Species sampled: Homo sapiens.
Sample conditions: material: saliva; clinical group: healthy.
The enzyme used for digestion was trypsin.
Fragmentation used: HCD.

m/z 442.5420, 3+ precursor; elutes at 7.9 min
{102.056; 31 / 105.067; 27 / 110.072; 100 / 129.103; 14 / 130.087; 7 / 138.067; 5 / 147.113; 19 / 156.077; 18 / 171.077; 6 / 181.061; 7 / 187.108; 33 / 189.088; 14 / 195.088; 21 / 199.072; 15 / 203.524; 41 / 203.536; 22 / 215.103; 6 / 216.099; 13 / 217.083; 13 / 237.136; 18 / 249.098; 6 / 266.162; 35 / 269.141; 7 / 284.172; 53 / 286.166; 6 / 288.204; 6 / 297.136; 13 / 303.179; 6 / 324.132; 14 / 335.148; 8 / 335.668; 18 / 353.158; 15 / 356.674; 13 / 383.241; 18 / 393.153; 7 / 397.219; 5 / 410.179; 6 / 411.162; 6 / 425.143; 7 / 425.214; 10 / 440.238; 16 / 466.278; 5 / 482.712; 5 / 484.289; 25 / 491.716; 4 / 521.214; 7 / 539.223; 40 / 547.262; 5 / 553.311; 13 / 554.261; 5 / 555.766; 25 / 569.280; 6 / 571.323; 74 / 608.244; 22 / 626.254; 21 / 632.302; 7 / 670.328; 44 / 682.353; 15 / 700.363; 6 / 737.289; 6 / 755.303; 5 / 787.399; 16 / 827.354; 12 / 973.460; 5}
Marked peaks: immonium E at 102.056; immonium H at 110.072; y1-H2O+ at 129.103; y1-NH3+ at 130.087; y1+ at 147.113; int(ST-H2O) at 171.077; int(ST) at 189.088; int(HG) at 195.088; b2-NH3+ at 199.072; b2+ at 216.099; int(ES) at 217.083; int(VH) at 237.136; y2-H2O+ at 266.162; y2+ at 284.172; y5++ at 286.166; int(HGE) at 324.132; b3-H2O+ at 335.148; b3+ at 353.158; y3+ at 383.241; b4-NH3+ at 393.153; b4+ at 410.179; int(HGES) at 411.162; int(STVH) at 425.214; y4-H2O+ at 466.278; y4+ at 484.289; b5-H2O+ at 521.214; b5+ at 539.223; y5-H2O+ at 553.311; y10++ at 555.766; y5+ at 571.323; b6-H2O+ at 608.244; b6+ at 626.254; y6-H2O+ at 682.353; y6+ at 700.363; b7-H2O+ at 737.289; b7+ at 755.303; y7+ at 787.399; y9+ at 973.460
Candidate: SQHGESESTVHK (99%)
Modifications: none
Molecular formula: C53H84N18O22
Theoretical neutral mass: 1324.6008 Da
Precursor error: +2.6 ppm
Backbone bonds with an ion: 10 of 11
Neutral mass: 1324.604 Da
Order taken from the database: S1-Q2